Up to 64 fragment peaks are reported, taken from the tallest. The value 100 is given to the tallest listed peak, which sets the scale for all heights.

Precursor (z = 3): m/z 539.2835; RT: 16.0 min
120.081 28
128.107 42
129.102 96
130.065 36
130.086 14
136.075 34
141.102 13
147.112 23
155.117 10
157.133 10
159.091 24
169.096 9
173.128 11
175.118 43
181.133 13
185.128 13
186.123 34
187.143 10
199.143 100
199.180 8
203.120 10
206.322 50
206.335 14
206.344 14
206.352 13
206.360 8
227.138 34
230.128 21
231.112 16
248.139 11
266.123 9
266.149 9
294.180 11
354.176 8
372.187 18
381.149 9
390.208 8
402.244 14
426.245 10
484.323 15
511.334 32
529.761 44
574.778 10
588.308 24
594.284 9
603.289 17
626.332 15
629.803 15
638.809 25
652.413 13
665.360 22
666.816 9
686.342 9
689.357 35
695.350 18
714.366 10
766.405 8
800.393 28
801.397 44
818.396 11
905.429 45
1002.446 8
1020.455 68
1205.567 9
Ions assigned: 175.118 = y1; 402.244 = y3; 266.149 = y4(2+); 588.308 = y5; 689.357 = y6; 818.396 = y7; 905.429 = y8; 1020.455 = y9; 574.778 = y10(2+); 1205.567 = y11; 603.289 = y11(2+); 638.809 = y12(2+); 695.350 = y13(2+); 227.138 = b2; 800.393 = y7-H2O; 1002.446 = y9-H2O; 594.284 = y11-H2O(2+); 629.803 = y12-H2O(2+); 686.342 = y13-H2O(2+); 199.143 = a2; 372.187 = internal AGKD
Potential peptides:
1. [Acetyl]-ALLAGKDSETGENIR	good, 85%
2. anything else	speculative, 15%
Mods: acetylation on the N-terminus; Molecular formula: C67H114N20O26; Calculated monoisotopic mass: 1614.8213 Da; Precursor error: +4.5 ppm; Backbone bonds with an ion: 12 of 14; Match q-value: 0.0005; Source protein: Stress-70 protein, mitochondrial (Hspa9, P38647); Residues: 620-634; Neutral mass: 1614.829 Da; Residues the ladder does not order: A1-L2, N13-I14

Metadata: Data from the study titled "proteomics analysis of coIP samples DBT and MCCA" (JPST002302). This sample is of Mus musculus origin. Sample conditions: treatment: anti-MCCA antibody pull-down. Digestion: trypsin. These are HCD spectra acquired on Q Exactive.